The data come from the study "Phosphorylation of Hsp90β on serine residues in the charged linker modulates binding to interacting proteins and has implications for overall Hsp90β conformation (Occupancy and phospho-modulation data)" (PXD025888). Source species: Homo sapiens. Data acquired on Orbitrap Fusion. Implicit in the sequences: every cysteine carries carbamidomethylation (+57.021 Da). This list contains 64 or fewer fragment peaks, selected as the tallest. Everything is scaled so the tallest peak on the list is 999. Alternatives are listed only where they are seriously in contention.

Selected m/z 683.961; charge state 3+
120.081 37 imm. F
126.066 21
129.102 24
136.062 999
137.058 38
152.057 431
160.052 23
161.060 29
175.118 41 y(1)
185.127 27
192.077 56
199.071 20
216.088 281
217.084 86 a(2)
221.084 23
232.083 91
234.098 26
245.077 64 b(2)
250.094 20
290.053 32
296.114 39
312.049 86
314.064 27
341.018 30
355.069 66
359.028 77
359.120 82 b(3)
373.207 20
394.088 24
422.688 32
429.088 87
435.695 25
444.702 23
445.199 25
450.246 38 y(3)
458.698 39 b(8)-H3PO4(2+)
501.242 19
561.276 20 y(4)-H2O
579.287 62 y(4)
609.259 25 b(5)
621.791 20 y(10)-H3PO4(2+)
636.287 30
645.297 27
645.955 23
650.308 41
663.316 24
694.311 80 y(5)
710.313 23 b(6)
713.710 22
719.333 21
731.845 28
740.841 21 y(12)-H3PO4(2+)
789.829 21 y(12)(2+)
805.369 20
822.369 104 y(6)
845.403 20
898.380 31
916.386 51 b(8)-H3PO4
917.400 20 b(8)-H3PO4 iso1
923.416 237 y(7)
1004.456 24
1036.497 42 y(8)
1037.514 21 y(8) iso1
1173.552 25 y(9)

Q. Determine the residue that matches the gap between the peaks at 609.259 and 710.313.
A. A difference of 101.054 is observed; it matches threonine (T), residue mass 101.048.

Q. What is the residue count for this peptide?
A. Its length is 16 residues.

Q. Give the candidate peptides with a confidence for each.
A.
* DENIHTS[Phospho]HITQDEFQR: 95%

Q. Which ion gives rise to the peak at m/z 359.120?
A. That's b(3) at m/z 359.120, in other words the first 3 residues (DEN), charge 1+.

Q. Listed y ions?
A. y1, y3, y4, y5, y6, y7, y8, y9 and y12.

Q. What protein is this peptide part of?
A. Centromere protein C (CENPC, Q03188), residues 441 to 456.